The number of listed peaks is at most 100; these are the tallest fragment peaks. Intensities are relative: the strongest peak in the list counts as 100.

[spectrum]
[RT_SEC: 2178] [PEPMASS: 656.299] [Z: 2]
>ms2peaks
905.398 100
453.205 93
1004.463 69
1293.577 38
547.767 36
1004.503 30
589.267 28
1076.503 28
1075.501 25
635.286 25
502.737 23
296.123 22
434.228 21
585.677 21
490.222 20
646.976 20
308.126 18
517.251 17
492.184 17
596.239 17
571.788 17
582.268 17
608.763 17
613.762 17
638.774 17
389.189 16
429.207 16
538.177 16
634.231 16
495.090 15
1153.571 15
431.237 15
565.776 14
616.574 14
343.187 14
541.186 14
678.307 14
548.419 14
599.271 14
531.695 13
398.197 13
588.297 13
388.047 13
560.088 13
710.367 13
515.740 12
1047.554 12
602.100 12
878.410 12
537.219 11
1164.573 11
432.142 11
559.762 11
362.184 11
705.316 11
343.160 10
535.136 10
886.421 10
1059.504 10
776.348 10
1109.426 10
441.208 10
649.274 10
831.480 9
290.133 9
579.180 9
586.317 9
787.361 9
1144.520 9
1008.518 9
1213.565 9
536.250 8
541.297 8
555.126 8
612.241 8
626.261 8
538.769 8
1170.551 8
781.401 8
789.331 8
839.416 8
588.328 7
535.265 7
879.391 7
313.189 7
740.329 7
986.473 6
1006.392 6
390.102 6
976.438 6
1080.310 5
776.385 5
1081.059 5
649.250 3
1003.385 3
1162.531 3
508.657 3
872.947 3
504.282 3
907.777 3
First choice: KQDDFAAEVASM, very high, 99%
Modifications: none
Elemental formula: C55H86N14O21S
Share of listed intensity explained: 29%
Bonds covered: 7 of 11
Protein match: Elongation factor Ts (tsf, B8GWS2)
Residues: 297-308
Taxon: Caulobacter vibrioides
Precursor neutral mass: 1310.583 Da
Peptide ends: one end was not made by the enzyme
Residues the ladder does not order: K1-F5
Fragment matches: 308.126 y3+; 453.205 b8++; 502.737 b9++; 589.267 y6-H2O+; 678.307 y7+; 705.316 b6+; 776.348 b7+; 905.398 b8+; 1004.463 b9+; 1075.501 b10+; 1076.503 b10+ iso1; 1144.520 b11-H2O+; 1162.531 b11+

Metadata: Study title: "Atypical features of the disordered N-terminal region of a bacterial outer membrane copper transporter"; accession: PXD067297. Taxonomy: Caulobacter vibrioides NA1000. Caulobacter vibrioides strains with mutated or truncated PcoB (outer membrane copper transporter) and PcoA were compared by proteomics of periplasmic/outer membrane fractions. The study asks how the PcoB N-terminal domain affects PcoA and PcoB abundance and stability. Proteolysis: trypsin. The data come from timsTOF Pro.